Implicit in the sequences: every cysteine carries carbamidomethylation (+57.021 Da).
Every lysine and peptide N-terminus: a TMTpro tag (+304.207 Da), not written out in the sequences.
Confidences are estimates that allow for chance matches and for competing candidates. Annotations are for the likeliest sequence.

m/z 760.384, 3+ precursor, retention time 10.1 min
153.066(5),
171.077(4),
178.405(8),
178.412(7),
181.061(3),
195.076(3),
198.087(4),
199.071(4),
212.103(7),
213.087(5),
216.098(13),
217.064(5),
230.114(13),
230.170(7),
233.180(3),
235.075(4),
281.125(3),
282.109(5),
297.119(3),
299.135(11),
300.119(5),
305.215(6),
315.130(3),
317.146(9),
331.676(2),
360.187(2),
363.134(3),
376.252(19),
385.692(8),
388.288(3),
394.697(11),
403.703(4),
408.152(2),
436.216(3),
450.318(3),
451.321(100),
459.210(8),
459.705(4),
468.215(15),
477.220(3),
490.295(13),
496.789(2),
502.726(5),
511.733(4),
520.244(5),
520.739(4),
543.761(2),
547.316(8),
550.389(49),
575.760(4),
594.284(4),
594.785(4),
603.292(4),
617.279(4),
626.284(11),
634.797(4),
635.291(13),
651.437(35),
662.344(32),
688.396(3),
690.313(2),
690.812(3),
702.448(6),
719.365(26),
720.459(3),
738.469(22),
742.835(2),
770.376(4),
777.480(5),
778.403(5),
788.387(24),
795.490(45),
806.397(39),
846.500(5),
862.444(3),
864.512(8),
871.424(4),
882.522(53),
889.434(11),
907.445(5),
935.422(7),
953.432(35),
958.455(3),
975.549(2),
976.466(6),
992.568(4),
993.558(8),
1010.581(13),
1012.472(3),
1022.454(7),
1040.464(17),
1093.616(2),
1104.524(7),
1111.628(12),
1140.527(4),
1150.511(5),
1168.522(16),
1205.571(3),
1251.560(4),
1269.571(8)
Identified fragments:
451.321: y1 +K
550.389: y2 +V
651.437: y3 +T
738.469: y4 +S
795.490: y5 +G
882.522: y6 +S
1010.581: y7 +Q
1111.628: y8 +T
376.252: b1 +A
490.295: b2 +N
547.316: b3 +G
662.344: b4 +D
719.365: b5 +G
806.397: b6 +S
953.432: b7 +M[Oxidation]
1040.464: b8 +S
1168.522: b9 +Q
1269.571: b10 +T
720.459: y4-H2O
777.480: y5-H2O
864.512: y6-H2O
992.568: y7-H2O
993.558: y7-NH3
496.789: y7-H2O^2
1093.616: y8-H2O
788.387: b6-H2O
889.434: b7-CH4SO
935.422: b7-H2O
976.466: b8-CH4SO
1022.454: b8-H2O
1104.524: b9-CH4SO
1150.511: b9-H2O
1205.571: b10-CH4SO
1251.560: b10-H2O
778.403: a6
1012.472: a8
1140.527: a9
198.087: int. SQ-H2O
212.103: int. QT-H2O
216.098: int. SQ
217.064: int. SM[Oxidation]-H2O
230.114: int. QT
235.075: int. SM[Oxidation]
299.135: int. SQT-H2O
317.146: int. SQT
363.134: int. M[Oxidation]SQ
305.215: tag ion
Assignment: ANGDGSM[Oxidation]SQTQSGSTVK 0.99
Mods: oxidation on M7 | Elemental formula: C79[13C]14H157N23[15N]4O36S | Monoisotopic mass: 2278.1356 Da | Bond coverage: 16 of 16 | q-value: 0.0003 | Neutral mass: 2278.130 Da | Peptide ends: one end was not made by the enzyme | Order taken from the database: none

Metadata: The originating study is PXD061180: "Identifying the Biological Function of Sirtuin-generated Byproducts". The sample was taken from Homo sapiens. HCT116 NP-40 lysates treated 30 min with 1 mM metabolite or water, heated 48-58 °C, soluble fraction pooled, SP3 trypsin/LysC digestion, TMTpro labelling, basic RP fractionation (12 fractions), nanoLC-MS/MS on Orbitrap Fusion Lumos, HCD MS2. Recorded for this sample: strain: HCT116; material: cell lysate; extract: soluble fraction after 48-58 °C heat gradient; multiplexed treatments: water control, O-acetyl-ADP-ribose, ADP-ribose, nicotinamide, NAD, AMP (1 mM each). The sample was digested using trypsin. Instrument: Orbitrap Fusion Lumos; fragmentation: HCD.